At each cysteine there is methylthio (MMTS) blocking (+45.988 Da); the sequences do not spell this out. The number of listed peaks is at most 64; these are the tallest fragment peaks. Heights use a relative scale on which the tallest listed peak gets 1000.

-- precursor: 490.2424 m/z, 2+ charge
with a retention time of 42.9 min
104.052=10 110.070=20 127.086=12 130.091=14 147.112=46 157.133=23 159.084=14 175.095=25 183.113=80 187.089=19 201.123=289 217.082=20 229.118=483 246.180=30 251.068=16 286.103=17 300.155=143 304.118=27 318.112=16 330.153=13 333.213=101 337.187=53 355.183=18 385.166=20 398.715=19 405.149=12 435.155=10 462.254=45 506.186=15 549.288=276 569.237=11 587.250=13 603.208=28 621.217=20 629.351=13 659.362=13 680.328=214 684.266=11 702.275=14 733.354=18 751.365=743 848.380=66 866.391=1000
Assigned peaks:
866.391  y8
751.365  y7
229.118  b2
201.123  a2
549.288  y5
680.328  y6
300.155  b3
333.213  y3
848.380  y8-H2O
147.112  y1
462.254  y4
246.180  y2
217.082  int(SE)
733.354  y7-H2O
318.112  int(DAM)
104.052  imm(M)
435.155  int(MSES)
Proposed peptide: IDAMSESVK
Assignment confidence: very strong, 99%
Monoisotopic mass: 978.4692 Da; Precursor mass error: +1.1 ppm; Share of listed intensity explained: 87%; Backbone bonds with an ion: 8 of 8; From protein: Venom allergen/ancylostoma secreted protein-like 9 (G4XWX8); Protein positions: 338-346; Neutral mass: 978.470 Da

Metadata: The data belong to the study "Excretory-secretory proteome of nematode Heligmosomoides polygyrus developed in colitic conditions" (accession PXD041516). Derived from Heligmosomoides polygyrus bakeri. The sample: material: excretory-secretory products; time: L4 stage (6 days post infection). The sample was digested using trypsin. Note that the instrument was LTQ Orbitrap Elite.